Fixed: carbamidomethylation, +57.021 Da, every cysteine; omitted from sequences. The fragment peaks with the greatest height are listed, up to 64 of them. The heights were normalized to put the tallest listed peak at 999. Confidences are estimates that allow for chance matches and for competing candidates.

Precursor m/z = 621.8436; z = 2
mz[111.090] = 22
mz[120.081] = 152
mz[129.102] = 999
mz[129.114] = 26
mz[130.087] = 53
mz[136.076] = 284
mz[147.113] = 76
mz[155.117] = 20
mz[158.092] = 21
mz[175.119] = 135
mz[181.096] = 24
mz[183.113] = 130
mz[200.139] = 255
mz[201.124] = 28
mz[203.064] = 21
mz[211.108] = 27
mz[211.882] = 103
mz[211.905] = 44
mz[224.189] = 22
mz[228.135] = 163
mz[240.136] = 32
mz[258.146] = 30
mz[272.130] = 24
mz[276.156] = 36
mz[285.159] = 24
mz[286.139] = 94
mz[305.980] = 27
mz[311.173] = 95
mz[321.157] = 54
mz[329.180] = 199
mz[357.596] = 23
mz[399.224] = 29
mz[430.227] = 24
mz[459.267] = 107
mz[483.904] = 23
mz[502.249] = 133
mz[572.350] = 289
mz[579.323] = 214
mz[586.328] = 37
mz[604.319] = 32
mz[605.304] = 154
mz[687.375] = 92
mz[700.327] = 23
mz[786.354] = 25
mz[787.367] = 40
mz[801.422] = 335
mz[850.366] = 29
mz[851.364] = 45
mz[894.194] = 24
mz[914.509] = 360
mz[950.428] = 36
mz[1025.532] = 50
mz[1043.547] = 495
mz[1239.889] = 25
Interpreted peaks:
y1+ +R: 175.119
y4+ +GIN: 459.267
y5+ +L: 572.350
y6+ +D: 687.375
y7+ +N: 801.422
y8+ +I: 914.509
y9+ +E: 1043.547
y10++ +K: 586.328
b2+ +AK: 200.139
b3+ +E: 329.180
y1-NH3+: 158.092
y9-H2O+: 1025.532
b2-NH3+: 183.113
b3-H2O+: 311.173
internal-IN: 228.135
internal-KE-H2O: 240.136
internal-KE: 258.146
internal-DLG: 286.139
internal-DLGI: 399.224
imm(R): 129.114
Interpretation: AKEINDLGINR - 0.99
Molecular formula: C52H91N17O18
Matched intensity: 51%
Bond coverage: 8 of 10
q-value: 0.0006
Source protein: Membrane protein (CD630_12840, Q18BE5)
Protein positions: 115-125
Protein's organism: Clostridioides difficile
Stretches of unproven order: G8-N10

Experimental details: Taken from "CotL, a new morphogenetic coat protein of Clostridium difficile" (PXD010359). The sample derives from Clostridioides difficile 630. Conditions of this sample: strain: 630; material: spores; extract: total spore proteins, urea 8 M. Digest: trypsin. Spectra were acquired by HCD fragmentation; the instrument was Q Exactive HF.